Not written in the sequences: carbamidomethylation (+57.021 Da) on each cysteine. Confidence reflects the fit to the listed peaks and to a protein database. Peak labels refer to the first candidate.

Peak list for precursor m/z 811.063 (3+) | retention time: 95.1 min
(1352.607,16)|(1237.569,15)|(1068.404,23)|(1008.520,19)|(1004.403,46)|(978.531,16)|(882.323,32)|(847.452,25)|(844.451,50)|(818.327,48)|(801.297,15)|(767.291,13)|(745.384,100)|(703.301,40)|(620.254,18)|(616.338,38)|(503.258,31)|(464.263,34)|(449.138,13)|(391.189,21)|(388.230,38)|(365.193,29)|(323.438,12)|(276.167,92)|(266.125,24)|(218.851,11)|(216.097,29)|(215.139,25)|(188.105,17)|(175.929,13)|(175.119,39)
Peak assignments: y1 175.119; y4 388.230; y5 503.258; y6 616.338; y7 745.384; y8 844.451; y11 1237.569; y12 1352.607; b3 266.125; b4 365.193; b5 464.263; b11 978.531; internal-LT 215.139
Best match: GAHVVVGTSGLTDDDYVEIDAAAR (very strong)
Monoisotopic mass: 2430.1663 Da
Matched intensity: 48%
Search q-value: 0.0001
Protein match: 4-hydroxy-tetrahydrodipicolinate reductase (Rmet_3210, Q1LIE4)
Observed mass: 2430.167 Da

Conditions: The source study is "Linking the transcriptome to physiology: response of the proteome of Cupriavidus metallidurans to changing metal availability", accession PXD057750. Organism: Cupriavidus metallidurans CH34. Experimental condition: medium: Tris-buffered mineral salt medium with sodium gluconate. The protease here was trypsin. MS/MS on Orbitrap Exploris 480, fragmentation by HCD.